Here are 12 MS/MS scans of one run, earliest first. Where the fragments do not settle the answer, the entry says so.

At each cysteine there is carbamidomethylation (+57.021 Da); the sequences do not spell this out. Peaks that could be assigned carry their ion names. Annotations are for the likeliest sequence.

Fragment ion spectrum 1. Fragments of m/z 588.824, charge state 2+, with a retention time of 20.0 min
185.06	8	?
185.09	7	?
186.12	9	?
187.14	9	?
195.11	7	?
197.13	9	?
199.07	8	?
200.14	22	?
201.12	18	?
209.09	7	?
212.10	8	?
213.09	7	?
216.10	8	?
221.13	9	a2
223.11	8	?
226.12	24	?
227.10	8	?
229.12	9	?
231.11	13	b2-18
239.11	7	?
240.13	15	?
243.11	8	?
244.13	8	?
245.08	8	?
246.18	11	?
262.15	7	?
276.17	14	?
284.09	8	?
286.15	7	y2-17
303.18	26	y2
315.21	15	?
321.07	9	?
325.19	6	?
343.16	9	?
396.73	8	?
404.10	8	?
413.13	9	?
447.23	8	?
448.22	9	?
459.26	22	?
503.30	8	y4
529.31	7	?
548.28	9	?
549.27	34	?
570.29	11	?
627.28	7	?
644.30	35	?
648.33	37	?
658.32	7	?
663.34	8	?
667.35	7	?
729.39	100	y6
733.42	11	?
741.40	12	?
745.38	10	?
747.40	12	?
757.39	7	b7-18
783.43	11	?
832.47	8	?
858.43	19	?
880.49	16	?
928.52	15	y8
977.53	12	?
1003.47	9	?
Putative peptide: FTAKPETVQR (75%) or none of these (25%)
Neutral mass: 1175.633 Da

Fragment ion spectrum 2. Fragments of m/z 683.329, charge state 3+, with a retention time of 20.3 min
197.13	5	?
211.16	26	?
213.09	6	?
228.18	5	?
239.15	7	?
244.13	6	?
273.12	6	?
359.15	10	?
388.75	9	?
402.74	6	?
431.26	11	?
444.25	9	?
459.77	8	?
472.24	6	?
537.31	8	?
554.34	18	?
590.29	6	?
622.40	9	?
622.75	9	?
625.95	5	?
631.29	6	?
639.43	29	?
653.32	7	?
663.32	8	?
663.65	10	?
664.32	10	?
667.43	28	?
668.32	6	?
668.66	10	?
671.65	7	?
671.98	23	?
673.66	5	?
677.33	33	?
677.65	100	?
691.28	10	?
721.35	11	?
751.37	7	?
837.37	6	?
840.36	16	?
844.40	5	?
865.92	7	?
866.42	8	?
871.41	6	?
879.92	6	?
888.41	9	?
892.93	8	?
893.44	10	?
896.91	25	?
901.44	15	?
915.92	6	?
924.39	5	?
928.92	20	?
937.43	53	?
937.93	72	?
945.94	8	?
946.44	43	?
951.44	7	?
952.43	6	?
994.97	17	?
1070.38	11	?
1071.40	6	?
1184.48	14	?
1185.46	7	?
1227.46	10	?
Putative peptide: unassigned
Neutral mass: 2046.965 Da

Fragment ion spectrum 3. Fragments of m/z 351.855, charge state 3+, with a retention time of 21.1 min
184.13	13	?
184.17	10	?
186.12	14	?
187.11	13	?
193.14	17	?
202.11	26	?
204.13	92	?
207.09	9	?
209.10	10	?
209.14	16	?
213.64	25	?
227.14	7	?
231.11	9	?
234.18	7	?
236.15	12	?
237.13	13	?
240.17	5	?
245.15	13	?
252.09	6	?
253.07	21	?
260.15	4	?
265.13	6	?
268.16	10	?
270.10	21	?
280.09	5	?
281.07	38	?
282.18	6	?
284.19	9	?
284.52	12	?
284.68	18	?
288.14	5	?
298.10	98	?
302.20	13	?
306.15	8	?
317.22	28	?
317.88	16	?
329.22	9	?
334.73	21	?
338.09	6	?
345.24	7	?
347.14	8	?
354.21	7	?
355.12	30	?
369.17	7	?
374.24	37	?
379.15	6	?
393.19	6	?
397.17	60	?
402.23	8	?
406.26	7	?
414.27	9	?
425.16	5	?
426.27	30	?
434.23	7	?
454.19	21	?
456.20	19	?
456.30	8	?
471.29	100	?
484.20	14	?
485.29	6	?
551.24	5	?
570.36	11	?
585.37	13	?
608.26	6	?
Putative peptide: unknown
Neutral mass: 1052.543 Da

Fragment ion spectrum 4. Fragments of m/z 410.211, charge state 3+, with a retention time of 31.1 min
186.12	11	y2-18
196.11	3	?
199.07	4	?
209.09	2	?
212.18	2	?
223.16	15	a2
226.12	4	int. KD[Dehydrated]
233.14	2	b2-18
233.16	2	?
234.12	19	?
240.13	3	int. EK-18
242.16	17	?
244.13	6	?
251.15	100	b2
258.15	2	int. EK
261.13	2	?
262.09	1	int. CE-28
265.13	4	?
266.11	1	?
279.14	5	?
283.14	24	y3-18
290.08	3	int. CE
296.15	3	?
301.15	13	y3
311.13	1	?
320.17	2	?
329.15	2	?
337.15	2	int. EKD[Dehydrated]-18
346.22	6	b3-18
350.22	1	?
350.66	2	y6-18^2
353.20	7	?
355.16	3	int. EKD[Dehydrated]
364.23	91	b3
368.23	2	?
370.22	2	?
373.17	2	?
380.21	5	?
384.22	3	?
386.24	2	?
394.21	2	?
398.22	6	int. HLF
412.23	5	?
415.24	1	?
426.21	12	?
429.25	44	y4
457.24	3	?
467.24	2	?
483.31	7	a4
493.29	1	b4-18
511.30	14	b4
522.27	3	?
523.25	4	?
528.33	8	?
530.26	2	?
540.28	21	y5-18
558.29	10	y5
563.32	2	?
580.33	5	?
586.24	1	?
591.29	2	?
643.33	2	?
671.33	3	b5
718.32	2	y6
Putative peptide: LHLFCEKD[Dehydrated]GK (65%) or none of these (35%)
Neutral mass: 1227.611 Da

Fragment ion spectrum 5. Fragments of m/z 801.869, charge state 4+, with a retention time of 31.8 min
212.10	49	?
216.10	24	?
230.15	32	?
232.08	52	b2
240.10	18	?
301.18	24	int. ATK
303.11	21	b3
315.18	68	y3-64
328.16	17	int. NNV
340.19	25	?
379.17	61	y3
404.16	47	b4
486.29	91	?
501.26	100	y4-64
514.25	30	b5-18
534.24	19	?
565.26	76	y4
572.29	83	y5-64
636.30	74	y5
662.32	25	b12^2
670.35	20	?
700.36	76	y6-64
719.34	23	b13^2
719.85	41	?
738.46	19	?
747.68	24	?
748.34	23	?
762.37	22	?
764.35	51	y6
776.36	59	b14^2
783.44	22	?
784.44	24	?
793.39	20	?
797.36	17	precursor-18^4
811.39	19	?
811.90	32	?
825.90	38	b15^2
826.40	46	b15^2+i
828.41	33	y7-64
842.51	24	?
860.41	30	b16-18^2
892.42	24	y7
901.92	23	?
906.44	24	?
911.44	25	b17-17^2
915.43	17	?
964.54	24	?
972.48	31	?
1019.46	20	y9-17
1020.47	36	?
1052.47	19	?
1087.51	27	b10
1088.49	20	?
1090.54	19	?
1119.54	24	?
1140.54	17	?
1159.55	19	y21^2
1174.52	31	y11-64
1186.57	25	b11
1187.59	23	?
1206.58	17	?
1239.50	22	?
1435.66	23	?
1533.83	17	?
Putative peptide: ACATKPEELSVHNNVSTQSN[Deamidated]GSQQAWGM[Oxidation]R (70%) or ACATKPEELSVHNNVSTQ[Deamidated]SNGSQQAWGM[Oxidation]R (15%)
Neutral mass: 3203.447 Da

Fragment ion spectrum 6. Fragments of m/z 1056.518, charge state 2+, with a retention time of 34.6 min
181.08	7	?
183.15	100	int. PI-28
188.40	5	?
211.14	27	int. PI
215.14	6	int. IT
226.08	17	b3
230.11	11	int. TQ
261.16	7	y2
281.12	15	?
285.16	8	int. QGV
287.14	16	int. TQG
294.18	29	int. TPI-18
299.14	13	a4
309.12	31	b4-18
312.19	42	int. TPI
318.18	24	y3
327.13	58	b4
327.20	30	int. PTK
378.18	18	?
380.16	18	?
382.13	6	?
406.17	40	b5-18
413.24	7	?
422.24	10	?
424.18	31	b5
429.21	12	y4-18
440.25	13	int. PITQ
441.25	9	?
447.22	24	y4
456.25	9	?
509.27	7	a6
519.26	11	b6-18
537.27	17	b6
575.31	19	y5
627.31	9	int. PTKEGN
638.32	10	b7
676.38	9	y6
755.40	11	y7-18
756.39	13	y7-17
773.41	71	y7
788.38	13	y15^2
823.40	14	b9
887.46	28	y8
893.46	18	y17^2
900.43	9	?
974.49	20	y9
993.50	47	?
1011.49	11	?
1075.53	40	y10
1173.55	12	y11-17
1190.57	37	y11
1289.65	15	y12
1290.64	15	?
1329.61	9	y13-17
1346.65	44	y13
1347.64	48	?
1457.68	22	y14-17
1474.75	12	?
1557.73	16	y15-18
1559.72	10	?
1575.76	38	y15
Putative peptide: AN[Ammonia-loss]GTPITQGVDTSNPTKEGNK (70%) or none of these (30%)
Neutral mass: 2111.021 Da

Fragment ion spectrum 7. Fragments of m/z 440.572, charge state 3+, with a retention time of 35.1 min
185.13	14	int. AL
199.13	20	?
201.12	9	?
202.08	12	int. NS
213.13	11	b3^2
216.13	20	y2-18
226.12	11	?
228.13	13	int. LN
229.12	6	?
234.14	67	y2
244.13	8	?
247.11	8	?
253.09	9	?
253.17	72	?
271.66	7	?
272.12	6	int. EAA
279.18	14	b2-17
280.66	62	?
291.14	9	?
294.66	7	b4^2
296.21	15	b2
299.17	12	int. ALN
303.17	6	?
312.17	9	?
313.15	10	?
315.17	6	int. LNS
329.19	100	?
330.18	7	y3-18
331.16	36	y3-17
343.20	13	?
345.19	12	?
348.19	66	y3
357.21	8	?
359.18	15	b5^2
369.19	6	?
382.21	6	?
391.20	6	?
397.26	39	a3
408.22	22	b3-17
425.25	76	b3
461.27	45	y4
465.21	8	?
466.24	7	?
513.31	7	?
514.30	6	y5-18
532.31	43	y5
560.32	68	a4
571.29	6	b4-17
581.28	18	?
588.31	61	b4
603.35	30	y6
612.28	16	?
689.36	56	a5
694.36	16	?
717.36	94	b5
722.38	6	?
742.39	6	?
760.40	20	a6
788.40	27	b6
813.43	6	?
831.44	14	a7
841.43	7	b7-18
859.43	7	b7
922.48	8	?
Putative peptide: [Delta:H(2)C(2)]-LREYEAALNSK (90%)
Modified residues: an acetaldehyde adduct on the N-terminus; Matched intensity: 65%; Neutral mass: 1318.694 Da

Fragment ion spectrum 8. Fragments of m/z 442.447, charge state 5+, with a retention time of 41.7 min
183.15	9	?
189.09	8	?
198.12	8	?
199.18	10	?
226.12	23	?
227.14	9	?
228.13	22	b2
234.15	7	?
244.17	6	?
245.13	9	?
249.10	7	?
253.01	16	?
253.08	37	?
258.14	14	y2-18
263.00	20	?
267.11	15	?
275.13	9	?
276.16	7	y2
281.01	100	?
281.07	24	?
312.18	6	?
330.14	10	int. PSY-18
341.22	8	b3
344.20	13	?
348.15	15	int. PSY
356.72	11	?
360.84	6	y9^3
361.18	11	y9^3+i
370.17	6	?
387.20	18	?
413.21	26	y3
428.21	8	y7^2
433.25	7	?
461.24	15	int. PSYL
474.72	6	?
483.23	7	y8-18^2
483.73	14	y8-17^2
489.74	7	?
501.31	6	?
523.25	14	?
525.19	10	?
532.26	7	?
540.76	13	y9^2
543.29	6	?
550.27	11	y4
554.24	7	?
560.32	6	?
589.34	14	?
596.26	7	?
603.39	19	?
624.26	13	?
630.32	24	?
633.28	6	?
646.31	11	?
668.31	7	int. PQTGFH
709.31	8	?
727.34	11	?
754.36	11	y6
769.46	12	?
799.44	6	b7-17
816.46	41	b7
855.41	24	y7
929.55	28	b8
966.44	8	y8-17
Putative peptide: INLKPSYLVVPQTGFHHEK at M+1 (99%)
Modified residues: none; Elemental formula: C103H159N27O27; Matched intensity: 35%; Neutral mass: 2207.199 Da (M+1 peak)

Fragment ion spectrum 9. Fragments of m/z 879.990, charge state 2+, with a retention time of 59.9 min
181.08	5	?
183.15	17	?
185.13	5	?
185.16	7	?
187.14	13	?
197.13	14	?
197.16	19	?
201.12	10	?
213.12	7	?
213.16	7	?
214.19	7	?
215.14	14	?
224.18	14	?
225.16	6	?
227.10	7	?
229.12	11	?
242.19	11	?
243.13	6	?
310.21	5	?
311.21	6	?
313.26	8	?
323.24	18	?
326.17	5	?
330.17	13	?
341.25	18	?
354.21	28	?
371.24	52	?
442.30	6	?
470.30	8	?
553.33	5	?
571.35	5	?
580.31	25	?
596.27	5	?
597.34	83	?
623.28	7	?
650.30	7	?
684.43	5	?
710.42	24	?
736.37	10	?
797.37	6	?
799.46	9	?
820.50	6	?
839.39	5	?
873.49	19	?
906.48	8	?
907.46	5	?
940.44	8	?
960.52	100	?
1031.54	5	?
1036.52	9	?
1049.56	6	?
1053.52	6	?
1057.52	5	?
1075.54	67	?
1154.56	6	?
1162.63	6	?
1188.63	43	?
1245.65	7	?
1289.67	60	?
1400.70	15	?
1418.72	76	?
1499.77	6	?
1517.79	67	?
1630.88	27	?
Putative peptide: no peptide assigned
Neutral mass: 1757.965 Da

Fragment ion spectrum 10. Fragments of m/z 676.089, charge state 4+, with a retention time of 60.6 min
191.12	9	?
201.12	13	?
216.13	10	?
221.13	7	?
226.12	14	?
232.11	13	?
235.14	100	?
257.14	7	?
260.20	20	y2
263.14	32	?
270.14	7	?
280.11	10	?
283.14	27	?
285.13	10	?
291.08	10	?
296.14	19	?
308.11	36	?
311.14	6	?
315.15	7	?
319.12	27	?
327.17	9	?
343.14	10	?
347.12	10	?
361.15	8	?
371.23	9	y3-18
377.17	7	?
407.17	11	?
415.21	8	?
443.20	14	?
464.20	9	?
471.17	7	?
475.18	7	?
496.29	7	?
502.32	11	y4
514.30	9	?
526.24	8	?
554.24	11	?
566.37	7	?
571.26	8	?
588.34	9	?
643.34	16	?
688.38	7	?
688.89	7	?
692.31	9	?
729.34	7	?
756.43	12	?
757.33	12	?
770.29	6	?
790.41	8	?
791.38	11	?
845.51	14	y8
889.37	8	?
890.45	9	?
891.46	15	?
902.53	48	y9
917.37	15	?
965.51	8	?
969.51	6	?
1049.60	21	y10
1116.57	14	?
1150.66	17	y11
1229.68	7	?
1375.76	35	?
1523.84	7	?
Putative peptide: ATYYCLHYDNLHTFGGGTKLELK (90%)
Modified residues: only the fixed ones; Elemental formula: C123H181N31O36S; Matched intensity: 16%; Neutral mass: 2700.327 Da

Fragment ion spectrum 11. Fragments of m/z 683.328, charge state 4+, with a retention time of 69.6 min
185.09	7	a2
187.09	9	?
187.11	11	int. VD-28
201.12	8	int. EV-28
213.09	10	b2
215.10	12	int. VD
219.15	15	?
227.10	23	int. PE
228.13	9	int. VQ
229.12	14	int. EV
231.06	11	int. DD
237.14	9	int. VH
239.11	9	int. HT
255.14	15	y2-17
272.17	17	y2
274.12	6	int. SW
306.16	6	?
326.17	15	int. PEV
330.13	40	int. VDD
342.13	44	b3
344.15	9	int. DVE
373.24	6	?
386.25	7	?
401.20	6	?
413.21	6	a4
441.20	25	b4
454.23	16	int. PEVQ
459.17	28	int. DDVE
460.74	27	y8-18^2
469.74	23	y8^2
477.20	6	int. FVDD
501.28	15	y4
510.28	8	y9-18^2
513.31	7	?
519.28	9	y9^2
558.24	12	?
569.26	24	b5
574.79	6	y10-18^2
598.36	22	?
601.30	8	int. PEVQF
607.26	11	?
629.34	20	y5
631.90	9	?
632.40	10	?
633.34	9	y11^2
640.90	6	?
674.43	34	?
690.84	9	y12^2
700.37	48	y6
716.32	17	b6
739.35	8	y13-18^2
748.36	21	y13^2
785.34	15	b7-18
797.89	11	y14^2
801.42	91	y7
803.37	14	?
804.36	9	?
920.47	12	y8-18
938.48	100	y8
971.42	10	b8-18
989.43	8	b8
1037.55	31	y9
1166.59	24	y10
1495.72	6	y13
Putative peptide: DPEVQFSWFVDDVEVHTAQTQPR (95%)
Modified residues: none; Elemental formula: C122H176N32O40; Matched intensity: 83%; Neutral mass: 2729.283 Da

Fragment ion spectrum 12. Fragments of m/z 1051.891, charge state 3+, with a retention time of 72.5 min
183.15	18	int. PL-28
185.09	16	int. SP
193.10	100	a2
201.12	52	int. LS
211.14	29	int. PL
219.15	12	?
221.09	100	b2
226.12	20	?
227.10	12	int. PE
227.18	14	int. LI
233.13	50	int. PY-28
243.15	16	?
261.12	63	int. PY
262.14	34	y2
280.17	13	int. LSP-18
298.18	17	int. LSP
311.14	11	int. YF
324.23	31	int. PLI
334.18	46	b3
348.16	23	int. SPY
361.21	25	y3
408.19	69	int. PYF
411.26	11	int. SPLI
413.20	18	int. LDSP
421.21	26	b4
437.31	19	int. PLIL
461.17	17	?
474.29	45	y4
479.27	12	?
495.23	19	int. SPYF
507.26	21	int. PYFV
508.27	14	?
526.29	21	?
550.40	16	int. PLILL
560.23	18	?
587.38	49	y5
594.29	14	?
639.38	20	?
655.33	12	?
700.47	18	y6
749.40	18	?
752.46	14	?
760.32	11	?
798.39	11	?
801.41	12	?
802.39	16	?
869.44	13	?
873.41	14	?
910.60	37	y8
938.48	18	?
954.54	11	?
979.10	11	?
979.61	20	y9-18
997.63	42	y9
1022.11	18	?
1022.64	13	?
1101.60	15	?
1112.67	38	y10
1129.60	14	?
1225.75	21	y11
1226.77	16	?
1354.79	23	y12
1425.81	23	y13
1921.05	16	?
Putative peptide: GYLSPYFVN[Deamidated]KPETMVAELDSPLILLVDK at M+1 (70%) or GYLSPYFVNKPETMVAELDSPLILLVDK at M+2 (20%)
Neutral mass: 3152.651 Da (M+1 peak)

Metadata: Digestion of the proteins employed trypsin. How were the spectra acquired? On Q Exactive, using HCD.